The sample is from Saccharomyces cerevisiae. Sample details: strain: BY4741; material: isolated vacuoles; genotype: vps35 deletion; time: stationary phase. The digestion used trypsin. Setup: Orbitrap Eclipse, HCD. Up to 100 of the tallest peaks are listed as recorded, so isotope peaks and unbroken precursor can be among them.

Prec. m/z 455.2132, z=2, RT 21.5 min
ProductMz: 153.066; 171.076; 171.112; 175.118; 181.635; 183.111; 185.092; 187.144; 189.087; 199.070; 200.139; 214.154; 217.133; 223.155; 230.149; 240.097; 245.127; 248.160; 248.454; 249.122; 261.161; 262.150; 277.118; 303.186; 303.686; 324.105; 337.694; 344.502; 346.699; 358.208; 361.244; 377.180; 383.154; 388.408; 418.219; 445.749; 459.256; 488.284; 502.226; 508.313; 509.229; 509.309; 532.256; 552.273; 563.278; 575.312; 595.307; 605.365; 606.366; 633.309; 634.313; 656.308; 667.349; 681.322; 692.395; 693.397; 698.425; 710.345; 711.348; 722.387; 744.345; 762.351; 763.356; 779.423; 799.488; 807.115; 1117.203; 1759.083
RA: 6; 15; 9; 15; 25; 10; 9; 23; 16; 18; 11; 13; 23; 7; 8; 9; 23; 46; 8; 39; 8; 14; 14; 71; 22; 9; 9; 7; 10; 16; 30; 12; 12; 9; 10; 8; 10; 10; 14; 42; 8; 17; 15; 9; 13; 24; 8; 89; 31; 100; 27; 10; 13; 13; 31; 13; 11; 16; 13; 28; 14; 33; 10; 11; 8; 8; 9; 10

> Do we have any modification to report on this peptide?
Modifications to report: none.

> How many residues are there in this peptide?
It contains 7 residues.

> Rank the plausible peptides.
FETNGWR (very strong)

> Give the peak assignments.
y(1)	175.12
a(2)	249.12
b(2)	277.12
y(3)	418.22
y(4)	532.26
y(5)	633.31
y(5) iso1	634.31
y(6)-H2O	744.35
y(6)	762.35
y(6) iso1	763.36
Probably co-isolated: ESSPFLTK [z=2] - y(2) 248.16, y(3) 361.24, y(4) 508.31, y(5) 605.37, y(6) 692.40, y(7) 779.42